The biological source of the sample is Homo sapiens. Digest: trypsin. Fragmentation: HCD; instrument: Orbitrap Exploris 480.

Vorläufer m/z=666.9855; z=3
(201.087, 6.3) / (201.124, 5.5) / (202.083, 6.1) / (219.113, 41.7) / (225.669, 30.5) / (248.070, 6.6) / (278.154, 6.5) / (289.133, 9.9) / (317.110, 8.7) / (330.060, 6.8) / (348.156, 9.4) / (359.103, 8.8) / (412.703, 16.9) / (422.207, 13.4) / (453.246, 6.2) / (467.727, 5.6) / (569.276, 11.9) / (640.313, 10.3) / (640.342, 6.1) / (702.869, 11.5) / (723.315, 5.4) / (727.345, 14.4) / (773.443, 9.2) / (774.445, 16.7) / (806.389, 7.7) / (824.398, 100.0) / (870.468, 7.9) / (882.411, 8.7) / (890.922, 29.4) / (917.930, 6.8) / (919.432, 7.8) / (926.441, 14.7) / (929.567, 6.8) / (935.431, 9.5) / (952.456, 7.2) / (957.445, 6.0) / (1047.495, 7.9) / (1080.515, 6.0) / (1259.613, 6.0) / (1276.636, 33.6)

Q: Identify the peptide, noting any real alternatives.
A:
1. FAESC[Carbamidomethyl]KPVQQPSAFGSMK, probability 99%

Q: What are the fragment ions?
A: y8 at 824.398; b2 at 219.113; y12 at 1276.636; y16²⁺ at 890.922; y8²⁺ at 412.703; y17²⁺ at 926.441; y7 at 727.345; y4 at 422.207; y5 at 569.276; y13²⁺ at 702.869; y6 at 640.313; int C[Carbamidomethyl]K at 289.133; y9-NH3 at 935.431; b3 at 348.156; y16-NH3²⁺ at 882.411; b9 at 1047.495; b8 at 919.432; y8-H2O at 806.389; y9 at 952.456; int SC[Carbamidomethyl] at 248.070; y2 at 278.154; int AE at 201.087; int PVQQ at 453.246; y12-NH3 at 1259.613; y10 at 1080.515; y9-H2O²⁺ at 467.727; b6 at 723.315

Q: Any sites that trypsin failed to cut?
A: No missed cleavages.

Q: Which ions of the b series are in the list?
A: b2, b3, b6, b8 and b9.

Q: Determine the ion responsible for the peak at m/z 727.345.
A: The peak at m/z 727.345 is the ion y7, which here means the last 7 residues (SAFGSMK), charge 1+.